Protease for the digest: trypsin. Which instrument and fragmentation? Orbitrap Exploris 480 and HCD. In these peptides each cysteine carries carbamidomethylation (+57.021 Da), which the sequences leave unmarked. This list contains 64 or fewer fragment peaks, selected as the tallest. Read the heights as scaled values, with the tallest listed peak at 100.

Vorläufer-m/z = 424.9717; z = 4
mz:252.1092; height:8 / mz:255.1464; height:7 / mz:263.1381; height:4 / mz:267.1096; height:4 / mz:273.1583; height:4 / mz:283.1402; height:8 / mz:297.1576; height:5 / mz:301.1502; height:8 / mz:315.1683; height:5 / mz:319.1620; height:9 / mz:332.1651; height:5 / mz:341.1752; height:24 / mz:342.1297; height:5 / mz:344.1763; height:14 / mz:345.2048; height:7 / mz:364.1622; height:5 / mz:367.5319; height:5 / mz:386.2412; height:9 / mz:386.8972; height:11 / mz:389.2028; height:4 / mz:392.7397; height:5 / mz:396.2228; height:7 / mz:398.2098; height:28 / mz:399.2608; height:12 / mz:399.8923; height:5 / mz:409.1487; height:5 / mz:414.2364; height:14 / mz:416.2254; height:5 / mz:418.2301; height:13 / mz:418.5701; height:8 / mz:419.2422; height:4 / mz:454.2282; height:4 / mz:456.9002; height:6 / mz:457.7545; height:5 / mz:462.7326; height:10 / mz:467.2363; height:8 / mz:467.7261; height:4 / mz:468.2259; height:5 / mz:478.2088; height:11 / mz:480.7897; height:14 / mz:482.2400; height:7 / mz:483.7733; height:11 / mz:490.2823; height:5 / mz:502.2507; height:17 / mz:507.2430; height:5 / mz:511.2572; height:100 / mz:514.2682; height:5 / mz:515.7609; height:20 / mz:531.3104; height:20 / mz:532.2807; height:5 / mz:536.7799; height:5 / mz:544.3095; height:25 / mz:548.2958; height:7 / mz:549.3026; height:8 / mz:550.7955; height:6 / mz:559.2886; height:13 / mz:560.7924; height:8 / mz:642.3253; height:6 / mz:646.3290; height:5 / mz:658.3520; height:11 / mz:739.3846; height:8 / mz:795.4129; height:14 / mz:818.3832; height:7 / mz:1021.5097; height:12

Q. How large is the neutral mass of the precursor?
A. The calculation (m/z − 1.00728) × 4 returns 1695.858 Da.

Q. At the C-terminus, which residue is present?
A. K, that is, lysine.

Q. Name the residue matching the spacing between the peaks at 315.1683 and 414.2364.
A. The spacing of 99.0681 matches valine (V), whose residue mass is 99.0684.

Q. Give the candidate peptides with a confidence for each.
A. LGGSVYVPEHNPKDGK
Reliability: confident

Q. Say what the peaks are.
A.
int. HN	252.1092
int. VY	263.1381
int. EH	267.1096
b4-H2O	297.1576
y3-H2O	301.1502
b4	315.1683
y3	319.1620
y9^3+	341.1752
int. PEH	364.1622
a5	386.2412
y7-H2O^2+	389.2028
b5-H2O	396.2228
y7^2+	398.2098
b5	414.2364
y8^2+	462.7326
int. PEHN	478.2088
y9-H2O^2+	502.2507
y9^2+	511.2572
y5	544.3095
b6-H2O	559.2886
y10^2+	560.7924
y11^2+	642.3253
y6	658.3520
y7	795.4129
y9	1021.5097

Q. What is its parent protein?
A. Lipoprotein (MXAN_7351, Q1CVW4), residues 56 to 71.

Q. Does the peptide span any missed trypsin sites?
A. 1 missed: after K13.

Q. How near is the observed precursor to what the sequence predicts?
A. Since the calculated m/z is 424.9718, the error works out to -0.2 ppm.